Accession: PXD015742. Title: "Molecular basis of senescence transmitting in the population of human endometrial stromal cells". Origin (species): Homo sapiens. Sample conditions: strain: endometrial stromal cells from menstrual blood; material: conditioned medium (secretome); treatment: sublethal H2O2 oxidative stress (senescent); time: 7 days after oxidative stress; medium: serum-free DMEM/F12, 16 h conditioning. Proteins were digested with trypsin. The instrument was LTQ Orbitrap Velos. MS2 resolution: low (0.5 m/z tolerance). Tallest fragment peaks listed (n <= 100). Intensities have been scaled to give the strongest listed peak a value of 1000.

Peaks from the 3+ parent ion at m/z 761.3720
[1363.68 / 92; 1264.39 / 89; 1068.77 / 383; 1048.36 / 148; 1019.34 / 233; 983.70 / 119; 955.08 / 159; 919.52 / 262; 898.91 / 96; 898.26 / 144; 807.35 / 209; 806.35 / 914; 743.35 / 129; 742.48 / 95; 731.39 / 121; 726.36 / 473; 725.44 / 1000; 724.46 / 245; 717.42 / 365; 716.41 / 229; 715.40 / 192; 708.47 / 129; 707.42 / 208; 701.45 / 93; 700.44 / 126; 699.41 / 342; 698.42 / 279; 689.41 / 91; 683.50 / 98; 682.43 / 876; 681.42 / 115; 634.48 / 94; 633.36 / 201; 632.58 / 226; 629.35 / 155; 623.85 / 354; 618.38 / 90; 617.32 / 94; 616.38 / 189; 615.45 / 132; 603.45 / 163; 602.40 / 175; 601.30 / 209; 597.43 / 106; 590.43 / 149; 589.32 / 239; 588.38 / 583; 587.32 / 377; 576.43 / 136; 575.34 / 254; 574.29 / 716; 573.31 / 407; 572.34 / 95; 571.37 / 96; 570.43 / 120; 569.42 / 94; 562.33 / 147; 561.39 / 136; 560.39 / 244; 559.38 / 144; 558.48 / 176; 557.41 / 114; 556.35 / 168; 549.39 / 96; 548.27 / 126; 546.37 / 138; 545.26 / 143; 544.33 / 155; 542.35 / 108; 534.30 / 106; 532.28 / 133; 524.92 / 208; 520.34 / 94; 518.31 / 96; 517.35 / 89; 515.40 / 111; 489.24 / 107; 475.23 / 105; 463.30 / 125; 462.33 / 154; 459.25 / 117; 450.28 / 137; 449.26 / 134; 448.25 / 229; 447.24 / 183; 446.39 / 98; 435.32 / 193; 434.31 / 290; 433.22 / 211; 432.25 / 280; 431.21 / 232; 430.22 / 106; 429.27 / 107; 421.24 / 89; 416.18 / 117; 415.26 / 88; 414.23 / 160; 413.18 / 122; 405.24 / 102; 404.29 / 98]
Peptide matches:
- NMNVEEM[+15.9949]LASEVLGDFLGAVK (high)
Chemical formula: C98H160N24O34S2
Mass error: -1.2 ppm
Bonds covered: 10 of 20
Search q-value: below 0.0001
Organism: Homo sapiens
Residues the ladder does not order: N1-V4, M7-A9, E11-V12, G14-L17, A19-V20
Peak annotations: 806.35 y8 | 682.43 b12(2+) | 574.29 y11(2+) | 588.38 b5 | 1068.77 b20(2+) | 717.42 b6 | 623.85 b11-H2O(2+) | 699.41 b6-H2O | 919.52 y9 | 589.32 b5 iso1 | 1019.34 y19(2+) or b19(2+) | 807.35 y8 iso1 | 955.08 b17(2+) | 1048.36 b9 | 700.44 b6-H2O iso1 | 983.70 b18(2+) | 459.25 b4 | 1363.68 b12